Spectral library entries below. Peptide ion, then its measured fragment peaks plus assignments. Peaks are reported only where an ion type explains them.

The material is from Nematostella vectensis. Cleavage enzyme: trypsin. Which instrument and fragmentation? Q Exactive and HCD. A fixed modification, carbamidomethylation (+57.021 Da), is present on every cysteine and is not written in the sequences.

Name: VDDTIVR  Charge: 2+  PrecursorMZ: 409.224
[
72.081 1.00 "immonium V"
74.061 0.33 "immonium T"
86.097 0.79 "immonium L/I"
175.119 0.11 "y1"
187.108 0.13 "a2"
215.103 0.11 "b2"
257.161 0.01 "y2-17"
274.187 0.01 "y2"
387.271 0.05 "y3"
488.318 0.09 "y4"
603.345 0.17 "y5"
718.377 0.12 "y6"
]
Probability correct: 0.99